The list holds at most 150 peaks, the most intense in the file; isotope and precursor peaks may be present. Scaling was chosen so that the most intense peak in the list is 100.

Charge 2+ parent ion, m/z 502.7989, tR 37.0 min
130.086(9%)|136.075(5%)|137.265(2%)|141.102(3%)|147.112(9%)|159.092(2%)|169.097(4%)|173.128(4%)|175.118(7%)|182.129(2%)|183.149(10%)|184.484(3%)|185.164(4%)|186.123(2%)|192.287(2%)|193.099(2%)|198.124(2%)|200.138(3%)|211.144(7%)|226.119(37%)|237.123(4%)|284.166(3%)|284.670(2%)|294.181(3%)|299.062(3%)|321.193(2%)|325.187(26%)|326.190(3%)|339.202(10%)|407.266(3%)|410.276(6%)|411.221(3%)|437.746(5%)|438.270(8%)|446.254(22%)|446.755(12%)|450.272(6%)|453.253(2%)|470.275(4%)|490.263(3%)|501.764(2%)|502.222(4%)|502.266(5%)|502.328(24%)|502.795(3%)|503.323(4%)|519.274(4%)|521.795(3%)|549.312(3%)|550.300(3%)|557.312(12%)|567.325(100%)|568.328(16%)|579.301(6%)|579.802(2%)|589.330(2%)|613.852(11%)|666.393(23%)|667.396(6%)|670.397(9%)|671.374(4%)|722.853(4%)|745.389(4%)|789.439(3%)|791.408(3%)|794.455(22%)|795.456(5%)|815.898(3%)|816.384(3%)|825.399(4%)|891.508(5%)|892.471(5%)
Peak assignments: 175.12 = y1, 183.15 = a2, 198.12 = internal-PQ-CO, 211.14 = b2, 226.12 = internal-PQ, 284.17 = y5(2+), 294.18 = internal-VPP, 321.19 = b3-H2O, 325.19 = y6-NH3(2+), 339.20 = b3, 410.28 = a4, 437.75 = y8-NH3(2+), 438.27 = b4, 446.25 = y8(2+), 446.76 = y8(2+)+i, 453.25 = y4-NH3, 470.28 = y4, 502.80 = precursor(2+), 549.31 = y5-H2O, 550.30 = y5-NH3, 567.33 = y5, 568.33 = y5+i, 666.39 = y6, 667.40 = y6+i, 794.46 = y7, 795.46 = y7+i, 891.51 = y8
ID: IPQVPPPTR
Match probability: 0.99
Formula: C46H77N13O12; Mass error: +1.8 ppm; Share of listed intensity explained: 63%; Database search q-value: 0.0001; Protein match: ADAMTS-like protein 4 (Adamtsl4, Q80T21); Residues: 612-620; Order not shown by the fragments: P6-T8

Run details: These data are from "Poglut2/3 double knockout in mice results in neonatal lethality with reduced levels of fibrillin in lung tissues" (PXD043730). Sample organism: Mus musculus. Enzymatic digestion was performed using trypsin. MS/MS on Q Exactive, fragmentation by HCD.